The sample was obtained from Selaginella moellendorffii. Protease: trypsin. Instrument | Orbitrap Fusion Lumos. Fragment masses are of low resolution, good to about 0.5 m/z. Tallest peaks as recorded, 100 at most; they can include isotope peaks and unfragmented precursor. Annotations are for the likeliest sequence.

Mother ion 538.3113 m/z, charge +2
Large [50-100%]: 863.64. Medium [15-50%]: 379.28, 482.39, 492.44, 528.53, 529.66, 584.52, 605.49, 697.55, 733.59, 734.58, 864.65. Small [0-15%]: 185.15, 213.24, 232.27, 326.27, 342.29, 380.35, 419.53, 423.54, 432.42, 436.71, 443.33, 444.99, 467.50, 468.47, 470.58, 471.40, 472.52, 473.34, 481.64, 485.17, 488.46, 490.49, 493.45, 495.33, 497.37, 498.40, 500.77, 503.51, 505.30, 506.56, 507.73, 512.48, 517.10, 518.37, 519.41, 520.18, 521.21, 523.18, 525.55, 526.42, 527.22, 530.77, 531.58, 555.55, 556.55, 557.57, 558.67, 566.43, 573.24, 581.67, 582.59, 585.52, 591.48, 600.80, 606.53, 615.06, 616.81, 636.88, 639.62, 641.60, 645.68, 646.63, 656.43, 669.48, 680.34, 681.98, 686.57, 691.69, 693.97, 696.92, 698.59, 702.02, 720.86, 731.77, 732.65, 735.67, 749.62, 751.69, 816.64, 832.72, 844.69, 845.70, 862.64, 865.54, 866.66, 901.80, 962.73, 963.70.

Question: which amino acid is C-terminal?
Arginine, R.

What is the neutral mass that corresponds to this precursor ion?
The m/z less the proton mass (1.00728), all multiplied by 2, is 1074.608 Da.

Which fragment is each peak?
232.27  y(2) +GR
379.28  y(3) +F
492.44  y(4) +I
605.49  y(5) +L
734.58  y(6) +E
863.64  y(7) +E
962.73  y(8) +V
213.24  b(2) +IV
342.29  b(3) +E
471.40  b(4) +E
584.52  b(5) +L
697.55  b(6) +I
844.69  b(7) +F
566.43  b(5)-H2O
529.66  precursor-H2O^2
380.35  y(3) iso1
472.52  b(4) iso1
493.45  y(4) iso1
585.52  b(5) iso1
606.53  y(5) iso1
698.59  b(6) iso1
735.67  y(6) iso1
845.70  b(7) iso1
864.65  y(7) iso1

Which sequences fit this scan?
- IVEELIFGR, 0.99